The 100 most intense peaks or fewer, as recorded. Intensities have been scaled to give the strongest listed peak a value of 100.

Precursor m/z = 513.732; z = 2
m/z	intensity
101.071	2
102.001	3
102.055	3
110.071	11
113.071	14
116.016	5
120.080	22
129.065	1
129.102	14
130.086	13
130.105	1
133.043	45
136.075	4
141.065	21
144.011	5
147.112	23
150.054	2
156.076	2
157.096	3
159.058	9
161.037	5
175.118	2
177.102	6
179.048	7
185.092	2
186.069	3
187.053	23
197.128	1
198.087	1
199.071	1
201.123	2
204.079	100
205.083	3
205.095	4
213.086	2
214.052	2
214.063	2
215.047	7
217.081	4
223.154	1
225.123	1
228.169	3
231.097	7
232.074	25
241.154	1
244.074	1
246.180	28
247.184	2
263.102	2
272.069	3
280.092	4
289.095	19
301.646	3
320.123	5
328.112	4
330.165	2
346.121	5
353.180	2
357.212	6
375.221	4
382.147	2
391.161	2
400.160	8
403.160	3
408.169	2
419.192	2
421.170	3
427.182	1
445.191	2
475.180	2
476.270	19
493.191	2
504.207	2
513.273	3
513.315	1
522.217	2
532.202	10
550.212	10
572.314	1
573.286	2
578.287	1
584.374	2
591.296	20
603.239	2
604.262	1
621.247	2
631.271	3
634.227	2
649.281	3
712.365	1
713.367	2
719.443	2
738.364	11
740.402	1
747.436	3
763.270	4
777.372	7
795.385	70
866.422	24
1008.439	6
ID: C[+57.0215]AGFDTEVK
Reliability: 99%
PTMs: carbamidomethylation on C1
Calculated mass: 1025.4488 Da
Share of listed intensity explained: 70%
Backbone bonds with an ion: 8 of 8
Protein's organism: Xenopus laevis
Residues the ladder does not order: none
Assigned peaks: 147.112: y1, 246.180: y2, 375.221: y3, 476.270: y4, 591.296: y5, 738.364: y6, 795.385: y7, 866.422: y8, 232.074: b2, 289.095: b3, 129.102: y1-H2O, 130.086: y1-NH3, 228.169: y2-H2O, 357.212: y3-H2O, 573.286: y5-H2O, 777.372: y7-H2O, 214.063: b2-H2O, 634.227: b6-H2O, 763.270: b7-H2O, 133.043: a1, 204.079: a2, 101.071: internal AG-CO, 129.065: internal AG, 177.102: internal GF-CO, 199.071: internal DT-H2O, 205.095: internal GF, 213.086: internal TE-H2O, 217.081: internal DT, 231.097: internal TE, 263.102: internal FD, 320.123: internal GFD, 328.112: internal DTE-H2O, 330.165: internal TEV, 346.121: internal DTE, 391.161: internal AGFD, 421.170: internal GFDT, 445.191: internal DTEV, 493.191: internal FDTE, 102.055: immonium E, 120.080: immonium F, 130.105: y1-H2O M+1, 205.083: a2 M+1, 247.184: y2 M+1

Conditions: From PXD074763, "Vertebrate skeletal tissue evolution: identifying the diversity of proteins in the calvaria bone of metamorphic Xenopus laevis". Origin (species): Xenopus laevis. The sample: material: calvaria bone (frontoparietal); time: stage NF60 (metamorphic tadpole). Peptides were generated by digestion with trypsin. These spectra were measured on Q Exactive HF-X. The software merged each recognised isotope cluster into one peak at charge 1.